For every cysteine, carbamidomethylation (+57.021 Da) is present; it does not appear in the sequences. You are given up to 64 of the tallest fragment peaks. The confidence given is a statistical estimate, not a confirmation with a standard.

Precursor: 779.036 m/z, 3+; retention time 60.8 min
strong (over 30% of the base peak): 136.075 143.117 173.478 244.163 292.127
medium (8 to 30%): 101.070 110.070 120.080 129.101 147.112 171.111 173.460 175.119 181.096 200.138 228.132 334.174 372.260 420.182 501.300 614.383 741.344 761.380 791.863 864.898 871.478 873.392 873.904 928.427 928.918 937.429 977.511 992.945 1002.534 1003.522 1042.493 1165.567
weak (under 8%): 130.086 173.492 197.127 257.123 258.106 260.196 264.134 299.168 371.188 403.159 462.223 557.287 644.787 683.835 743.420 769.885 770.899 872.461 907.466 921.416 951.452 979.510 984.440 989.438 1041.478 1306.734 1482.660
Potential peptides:
* AVYQQYTDSNYMQEIEKPK (almost certain, 99%)
Modifications: none
Chemical formula: C103H155N25O35S
Calculated monoisotopic mass: 2334.0838 Da
Matched intensity: 60%
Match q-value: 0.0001
Residues the ladder does not order: A1-V2, S9-N10
Fragment matches: y1 (147.112), y2 (244.163), y3 (372.260), y4 (501.300), y5 (614.383), y6 (743.420), y7 (871.478), y8 (1002.534), y9 (1165.567), y11^2+ (683.835), y12^2+ (741.344), y13^2+ (791.863), y14^2+ (873.392), y15^2+ (937.429), b2 (171.111), b3 (334.174), y1-H2O (129.101), y1-NH3 (130.086), y14-NH3^2+ (864.898), y15-H2O^2+ (928.427), y15-NH3^2+ (928.918), y16-NH3^2+ (992.945), a2 (143.117), internal QQ (257.123), internal QE (258.106), internal YQ-CO (264.134), internal YQ (292.127), internal QEI (371.188), internal YQQ (420.182), Imm-Q (101.070), Imm-Y (136.075)

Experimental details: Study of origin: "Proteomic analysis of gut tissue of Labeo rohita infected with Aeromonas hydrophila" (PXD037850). This sample is of Labeo rohita origin. Protease for the digest: trypsin. Acquisition: HCD on Orbitrap Fusion.